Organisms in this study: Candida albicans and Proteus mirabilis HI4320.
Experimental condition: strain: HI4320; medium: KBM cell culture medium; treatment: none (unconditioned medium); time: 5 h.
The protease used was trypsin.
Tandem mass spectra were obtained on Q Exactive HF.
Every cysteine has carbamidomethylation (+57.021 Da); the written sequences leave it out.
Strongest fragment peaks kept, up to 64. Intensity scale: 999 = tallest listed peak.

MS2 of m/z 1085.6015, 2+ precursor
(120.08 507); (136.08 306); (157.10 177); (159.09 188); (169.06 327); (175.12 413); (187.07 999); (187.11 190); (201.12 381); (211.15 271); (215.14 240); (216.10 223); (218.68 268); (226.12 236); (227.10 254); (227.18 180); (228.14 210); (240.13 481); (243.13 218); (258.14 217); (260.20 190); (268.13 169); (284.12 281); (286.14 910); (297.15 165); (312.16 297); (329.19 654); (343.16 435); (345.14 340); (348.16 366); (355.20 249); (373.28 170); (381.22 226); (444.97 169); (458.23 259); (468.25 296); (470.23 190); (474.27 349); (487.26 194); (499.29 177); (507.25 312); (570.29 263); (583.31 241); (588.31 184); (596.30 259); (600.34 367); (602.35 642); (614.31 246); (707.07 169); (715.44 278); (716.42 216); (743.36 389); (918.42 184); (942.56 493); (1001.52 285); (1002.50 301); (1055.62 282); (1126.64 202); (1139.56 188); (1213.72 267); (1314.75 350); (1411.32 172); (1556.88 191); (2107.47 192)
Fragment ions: y2 = 260.20 | y3 = 373.28 | y5 = 602.35 | y6 = 715.44 | y8 = 942.56 | y11 = 1213.72 | y12 = 1314.75 | y14 = 1556.88 | b2 = 187.07 | b3 = 286.14 | b7 = 614.31 | b8 = 743.36 | b2-H2O = 169.06 | b3-H2O = 268.13 | b4-H2O = 381.22 | b5-H2O = 468.25 | b7-H2O = 596.30 | a3 = 258.14 | internal-SGA = 216.10 | internal-IND = 343.16 | internal-SGAE = 345.14
Ranking:
1. EGVLSGAEITSAINLINDLIK: firm
Chemical formula: C95H164N24O33
Theoretical neutral mass: 2169.1893 Da
Precursor mass error: -0.4 ppm
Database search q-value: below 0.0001
Source protein: Exported protein (PMI3386, B4F287)
Position in protein: 165-185
Protein's organism: Proteus mirabilis
Precursor neutral mass: 2169.188 Da
Residues the ladder does not order: E1-G2, L4-A7, S11-I13, N14-L15, N17-D18, I20-K21